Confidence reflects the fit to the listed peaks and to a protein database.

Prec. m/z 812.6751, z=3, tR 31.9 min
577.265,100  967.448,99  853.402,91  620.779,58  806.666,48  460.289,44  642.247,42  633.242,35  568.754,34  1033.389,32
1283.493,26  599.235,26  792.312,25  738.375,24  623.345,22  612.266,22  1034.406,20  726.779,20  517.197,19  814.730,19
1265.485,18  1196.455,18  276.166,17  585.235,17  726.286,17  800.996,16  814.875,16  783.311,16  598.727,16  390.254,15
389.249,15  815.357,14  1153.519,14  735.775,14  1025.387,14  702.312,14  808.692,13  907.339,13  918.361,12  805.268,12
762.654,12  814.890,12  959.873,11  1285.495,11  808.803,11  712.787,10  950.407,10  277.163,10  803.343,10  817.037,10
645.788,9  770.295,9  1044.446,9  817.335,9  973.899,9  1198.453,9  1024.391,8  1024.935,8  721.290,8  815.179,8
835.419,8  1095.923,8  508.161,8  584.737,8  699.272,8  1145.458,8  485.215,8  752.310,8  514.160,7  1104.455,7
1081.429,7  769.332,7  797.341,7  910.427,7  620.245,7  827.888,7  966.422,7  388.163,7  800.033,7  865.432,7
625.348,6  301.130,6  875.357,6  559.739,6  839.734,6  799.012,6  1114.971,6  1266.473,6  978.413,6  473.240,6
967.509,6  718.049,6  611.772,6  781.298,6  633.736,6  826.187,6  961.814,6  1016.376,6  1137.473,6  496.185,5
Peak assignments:
| m/z | ion |
|---|---|
| 276.17 | y2 +TR |
| 389.25 | y3 +I |
| 460.29 | y4 +A |
| 623.35 | y5 +Y |
| 738.38 | y6 +D |
| 853.40 | y7 +D |
| 967.45 | y8 +N |
| 1153.52 | y9 +W |
| 577.27 | y9++ |
| 620.78 | y10++ +S |
| 702.31 | y11++ +Y |
| 817.34 | y13++ +DD |
| 1104.46 | y18++ |
| 803.34 | b7 |
| 918.36 | b8 +D |
| 1033.39 | b9 +D |
| 517.20 | b9++ |
| 1196.46 | b10 +Y |
| 598.73 | b10++ |
| 1283.49 | b11 +S |
| 642.25 | b11++ |
| 792.31 | b13++ +WN |
| 907.34 | b15++ +DD |
| 1024.39 | b17++ +YA |
| 950.41 | y8-NH3 |
| 568.75 | y9-NH3++ |
| 611.77 | y10-H2O++ |
| 612.27 | y10-NH3++ |
| 973.90 | y16-H2O++ |
| 1095.92 | y18-NH3++ |
| 1016.38 | b9-NH3 |
| 1265.49 | b11-H2O |
| 1266.47 | b11-NH3 |
| 633.24 | b11-H2O++ |
| 633.74 | b11-NH3++ |
| 726.29 | b12-H2O++ |
| 726.78 | b12-NH3++ |
| 783.31 | b13-H2O++ |
| 806.67 | prec-H2O+++ |
| 301.13 | int(WN) |
| 388.16 | int(SWN) |
What it could be:
* DIDKDTDDDYSWNDDYAITR (prob. 99%)
Mods: none
Chemical formula: C103H146N26O43
Matched intensity: 65%
Cleavages seen: 13 of 19
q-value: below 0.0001
Residues whose order the peaks leave open: D1-I2, D3-D7, T19-R20

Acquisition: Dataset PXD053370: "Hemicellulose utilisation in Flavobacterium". The sample was sourced from Flavobacterium sp. F52. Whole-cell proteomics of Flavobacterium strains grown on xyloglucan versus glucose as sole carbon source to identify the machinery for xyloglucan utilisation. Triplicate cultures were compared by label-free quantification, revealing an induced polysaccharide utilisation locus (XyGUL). Experimental condition: strain: DSM2064 (UW101); material: whole cells; medium: minimal A medium with xyloglucan. Digested with trypsin. Tandem mass spectra were obtained on Orbitrap Fusion.